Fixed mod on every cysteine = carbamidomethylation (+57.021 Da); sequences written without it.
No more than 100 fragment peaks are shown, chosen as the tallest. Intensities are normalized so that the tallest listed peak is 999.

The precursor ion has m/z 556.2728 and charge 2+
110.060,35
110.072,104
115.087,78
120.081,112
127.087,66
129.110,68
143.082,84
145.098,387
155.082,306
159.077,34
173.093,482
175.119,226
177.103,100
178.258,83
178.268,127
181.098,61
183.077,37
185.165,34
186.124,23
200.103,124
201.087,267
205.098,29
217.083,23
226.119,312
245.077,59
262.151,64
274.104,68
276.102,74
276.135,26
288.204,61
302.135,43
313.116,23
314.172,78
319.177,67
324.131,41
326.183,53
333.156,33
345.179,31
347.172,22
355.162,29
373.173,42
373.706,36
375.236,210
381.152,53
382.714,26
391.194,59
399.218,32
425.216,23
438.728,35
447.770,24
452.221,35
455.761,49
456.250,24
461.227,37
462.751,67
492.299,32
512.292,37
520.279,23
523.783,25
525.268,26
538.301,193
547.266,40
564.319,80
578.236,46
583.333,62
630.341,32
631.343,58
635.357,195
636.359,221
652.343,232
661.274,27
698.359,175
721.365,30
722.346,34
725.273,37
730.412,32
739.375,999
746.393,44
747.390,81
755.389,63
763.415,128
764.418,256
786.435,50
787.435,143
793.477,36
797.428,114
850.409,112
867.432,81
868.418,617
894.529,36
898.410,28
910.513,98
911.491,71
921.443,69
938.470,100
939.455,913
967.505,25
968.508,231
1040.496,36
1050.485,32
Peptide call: ATAQ(+0.98)SNYSLR
Match confidence: 99%
Modifications: deamidation on Q4
Molecular formula: C46H74N14O18
Backbone bonds with an ion: 9 of 9
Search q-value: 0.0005
Source protein: Pyruvate dehydrogenase E1 component subunit alpha (pdhA1, Q2K8W7)
Location: 213-222
Taxon: Rhizobium etli
Neutral mass: 1110.531 Da
Stretches of unproven order: none
Fragment matches: 739.375 y6, 939.455 y8, 868.418 y7, 173.093 b2, 145.098 a2, 226.119 b3-H2O, 155.082 b2-H2O, 201.087 int. AQ(+0.98), 652.343 y5, 175.119 y1, 375.236 y3, 538.301 y4, 850.409 y7-H2O, 921.443 y8-H2O, 288.204 y2, 302.135 int. TAQ(+0.98), 373.173 b4, 547.266 parent-H2O(2+), 461.227 y8-H2O(2+), 1040.496 y9, 722.346 y6-NH3, 345.179 a4, 721.365 y6-H2O, 355.162 b4-H2O, 217.083 int. Q(+0.98)S

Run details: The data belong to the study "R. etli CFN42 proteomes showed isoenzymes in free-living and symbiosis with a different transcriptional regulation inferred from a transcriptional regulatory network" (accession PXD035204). The origin of the sample is Rhizobium etli CFN 42. The sample: strain: CFN42; material: free-living cells; setting: free-living culture; time: 6 h growth; medium: minimal medium with ammonium chloride and succinate. Proteins were cut into peptides with trypsin. Spectra were acquired by HCD fragmentation; the instrument was LTQ.